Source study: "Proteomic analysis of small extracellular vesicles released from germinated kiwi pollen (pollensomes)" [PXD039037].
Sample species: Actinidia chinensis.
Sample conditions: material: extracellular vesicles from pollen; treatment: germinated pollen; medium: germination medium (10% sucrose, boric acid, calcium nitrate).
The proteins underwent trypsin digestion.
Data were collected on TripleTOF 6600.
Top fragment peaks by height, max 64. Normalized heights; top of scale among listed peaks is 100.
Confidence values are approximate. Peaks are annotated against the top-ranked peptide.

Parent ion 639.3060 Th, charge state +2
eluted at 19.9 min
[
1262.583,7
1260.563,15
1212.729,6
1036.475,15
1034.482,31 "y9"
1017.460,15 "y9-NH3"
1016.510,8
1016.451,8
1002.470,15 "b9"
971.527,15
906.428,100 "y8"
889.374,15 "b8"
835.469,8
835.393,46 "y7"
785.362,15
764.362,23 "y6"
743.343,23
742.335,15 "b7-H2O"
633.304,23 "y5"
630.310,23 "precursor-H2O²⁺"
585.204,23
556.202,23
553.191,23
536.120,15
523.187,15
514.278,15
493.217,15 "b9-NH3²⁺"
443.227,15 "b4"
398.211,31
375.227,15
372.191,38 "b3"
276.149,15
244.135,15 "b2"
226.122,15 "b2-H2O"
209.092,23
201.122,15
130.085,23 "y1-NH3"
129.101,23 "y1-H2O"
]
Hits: {"DKQAAMDELEK": "99%"}
Precursor mass error: +0.4 ppm
Bonds covered: 7 of 10
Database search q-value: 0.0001
Source protein: Ribonuclease (CEY00_Acc17948, A0A2R6QG61)
Organism: Actinidia chinensis
Neutral mass: 1276.597 Da